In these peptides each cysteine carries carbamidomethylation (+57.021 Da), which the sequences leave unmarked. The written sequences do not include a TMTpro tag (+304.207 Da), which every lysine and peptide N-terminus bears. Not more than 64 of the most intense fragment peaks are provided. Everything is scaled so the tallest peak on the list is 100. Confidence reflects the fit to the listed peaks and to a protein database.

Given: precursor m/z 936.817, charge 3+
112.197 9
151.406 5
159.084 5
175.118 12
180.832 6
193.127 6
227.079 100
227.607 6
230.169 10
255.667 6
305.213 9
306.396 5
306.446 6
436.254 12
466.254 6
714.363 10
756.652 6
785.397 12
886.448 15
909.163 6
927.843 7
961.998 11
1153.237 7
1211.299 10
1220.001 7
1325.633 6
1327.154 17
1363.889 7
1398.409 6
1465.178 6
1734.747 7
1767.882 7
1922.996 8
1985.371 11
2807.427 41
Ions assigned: 175.118 y1, 1922.996 y13, 961.998 y13^2, 436.254 b1, 714.363 b3, 785.397 b4, 886.448 b5, 305.213 intact tag
Likeliest peptide: MMFATPCEDYKVNPVLER (prob. 90%)
Molecular formula: C112[13C]14H200N26[15N]4O35S3
Share of listed intensity explained: 22%
Bonds covered: 5 of 17

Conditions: Enzyme used for proteolysis: trypsin. Run on Orbitrap Exploris 480. The peak lists were processed by MaxQuant, which moves fragments of known charge to their 1+ m/z.